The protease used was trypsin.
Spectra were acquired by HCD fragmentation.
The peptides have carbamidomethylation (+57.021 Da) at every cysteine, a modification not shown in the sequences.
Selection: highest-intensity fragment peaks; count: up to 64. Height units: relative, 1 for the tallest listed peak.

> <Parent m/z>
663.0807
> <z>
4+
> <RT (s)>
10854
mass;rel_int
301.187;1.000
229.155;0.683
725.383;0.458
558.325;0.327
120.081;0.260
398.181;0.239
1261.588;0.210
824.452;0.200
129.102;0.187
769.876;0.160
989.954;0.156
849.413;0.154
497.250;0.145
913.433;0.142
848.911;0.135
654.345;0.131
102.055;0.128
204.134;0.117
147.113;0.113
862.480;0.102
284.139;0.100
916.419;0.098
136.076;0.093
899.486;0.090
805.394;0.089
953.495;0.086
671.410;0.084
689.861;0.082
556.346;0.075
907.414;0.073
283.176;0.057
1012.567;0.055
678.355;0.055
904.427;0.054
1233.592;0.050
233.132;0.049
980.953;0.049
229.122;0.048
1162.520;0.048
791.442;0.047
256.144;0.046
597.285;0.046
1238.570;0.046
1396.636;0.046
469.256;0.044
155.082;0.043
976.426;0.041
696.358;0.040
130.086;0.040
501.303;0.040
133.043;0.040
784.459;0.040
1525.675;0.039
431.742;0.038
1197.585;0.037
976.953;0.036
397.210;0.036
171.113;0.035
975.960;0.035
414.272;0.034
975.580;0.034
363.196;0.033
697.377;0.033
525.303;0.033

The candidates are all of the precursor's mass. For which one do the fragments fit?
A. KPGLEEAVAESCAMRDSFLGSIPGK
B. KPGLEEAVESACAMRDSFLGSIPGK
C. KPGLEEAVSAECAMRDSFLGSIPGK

KPGLEEAVESACAMRDSFLGSIPGK, option B. Compare the matched b and y ions: 18 for A, 21 for B and 18 for C.

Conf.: 99%
Fragment annotation: 301.187: y3 | 725.383: b7 | 558.325: y6 | 120.081: imm F | 824.452: b8 | 129.102: y1-H2O | 769.876: y14(2+) | 989.954: b18(2+) | 849.413: y16(2+) isotope | 913.433: y17(2+) | 848.911: y16(2+) | 654.345: b6 | 102.055: imm E | 204.134: y2 | 147.113: y1 | 916.419: b17(2+) | 805.394: y15(2+) | 953.495: b9 | 671.410: y7 | 689.861: y13(2+) | 907.414: b17-H2O(2+) | 283.176: b3 | 904.427: y17-H2O(2+) | 980.953: b18-H2O(2+) | 597.285: int PGLEEA | 155.082: int PG | 130.086: y1-NH3 | 501.303: y5 | 133.043: imm C(cam) | 397.210: int PGLE | 171.113: int GL | 414.272: y4 | 363.196: b7(2+) | 525.303: b5